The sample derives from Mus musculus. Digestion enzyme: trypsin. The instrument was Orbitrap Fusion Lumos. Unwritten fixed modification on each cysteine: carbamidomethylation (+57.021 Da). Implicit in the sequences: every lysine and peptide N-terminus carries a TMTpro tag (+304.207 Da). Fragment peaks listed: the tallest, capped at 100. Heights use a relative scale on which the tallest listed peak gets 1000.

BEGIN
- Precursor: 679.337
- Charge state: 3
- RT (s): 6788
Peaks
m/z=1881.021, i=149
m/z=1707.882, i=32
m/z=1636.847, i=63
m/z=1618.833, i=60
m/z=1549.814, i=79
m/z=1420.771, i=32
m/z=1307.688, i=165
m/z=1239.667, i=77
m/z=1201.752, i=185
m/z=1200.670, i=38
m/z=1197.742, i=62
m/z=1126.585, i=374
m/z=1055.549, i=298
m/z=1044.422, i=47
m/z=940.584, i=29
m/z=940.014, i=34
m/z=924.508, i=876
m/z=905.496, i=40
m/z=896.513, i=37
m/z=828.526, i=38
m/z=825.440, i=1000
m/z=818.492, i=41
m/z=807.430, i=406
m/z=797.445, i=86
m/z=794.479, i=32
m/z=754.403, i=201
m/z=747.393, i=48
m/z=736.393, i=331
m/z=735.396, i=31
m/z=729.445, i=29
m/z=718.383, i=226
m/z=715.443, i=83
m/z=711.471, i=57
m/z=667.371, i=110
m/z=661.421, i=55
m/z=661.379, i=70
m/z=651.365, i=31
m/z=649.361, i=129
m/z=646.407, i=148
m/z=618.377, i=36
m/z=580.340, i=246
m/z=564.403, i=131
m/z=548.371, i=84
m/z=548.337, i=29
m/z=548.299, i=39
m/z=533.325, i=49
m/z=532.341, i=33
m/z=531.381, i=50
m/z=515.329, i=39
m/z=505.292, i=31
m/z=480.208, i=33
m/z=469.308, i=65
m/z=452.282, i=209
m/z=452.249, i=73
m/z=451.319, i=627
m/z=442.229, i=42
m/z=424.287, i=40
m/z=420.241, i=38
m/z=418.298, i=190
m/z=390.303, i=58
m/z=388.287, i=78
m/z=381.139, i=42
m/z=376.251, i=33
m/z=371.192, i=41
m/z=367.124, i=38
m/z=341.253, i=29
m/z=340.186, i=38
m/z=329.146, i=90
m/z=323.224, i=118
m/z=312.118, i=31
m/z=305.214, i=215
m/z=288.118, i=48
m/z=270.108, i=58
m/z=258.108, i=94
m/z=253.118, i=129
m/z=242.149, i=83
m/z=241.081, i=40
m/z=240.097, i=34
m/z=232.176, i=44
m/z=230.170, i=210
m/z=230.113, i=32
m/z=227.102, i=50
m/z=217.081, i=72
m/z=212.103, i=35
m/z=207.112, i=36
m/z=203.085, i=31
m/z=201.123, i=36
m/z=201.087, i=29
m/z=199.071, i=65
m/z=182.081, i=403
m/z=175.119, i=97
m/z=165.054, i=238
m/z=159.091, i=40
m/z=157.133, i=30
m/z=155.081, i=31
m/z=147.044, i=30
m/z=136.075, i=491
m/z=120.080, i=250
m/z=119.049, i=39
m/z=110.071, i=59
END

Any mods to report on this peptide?
No reportable modification.

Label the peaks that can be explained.
- y1 +Y, 182.081
- y2 +A, 253.118
- b1 +F, 452.282
- b2 +Q, 580.340
- b3 +S, 667.371
- b4 +S, 754.403
- b5 +A, 825.440
- b6 +V, 924.508
- b7 +M, 1055.549
- b8 +A, 1126.585
- b9 +L, 1239.667
- b3-H2O, 649.361
- b4-H2O, 736.393
- b5-H2O, 807.430
- a1, 424.287
- a5, 797.445
- a6, 896.513
- internal-SE-H2O, 199.071
- internal-EA, 201.087
- internal-MA, 203.085
- internal-SE, 217.081
- internal-QE-CO, 230.113
- internal-QE-H2O, 240.097
- internal-LQ, 242.149
- internal-QE, 258.108
- internal-EAS-H2O, 270.108
- internal-EAS, 288.118
- internal-QEA, 329.146
- internal-LQE, 371.192
- internal-ALQE, 442.229
- immonium F, 120.080
- immonium Y, 136.075
- intact tag, 305.214

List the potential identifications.
FQSSAVMALQEASEAY 99%

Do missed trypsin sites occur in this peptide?
The peptide contains none.

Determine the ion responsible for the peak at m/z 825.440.
m/z 825.440, ion b5, the first 5 residues (FQSSA), charge 1+.

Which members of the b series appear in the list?
b1, b2, b3, b4, b5, b6, b7, b8 and b9.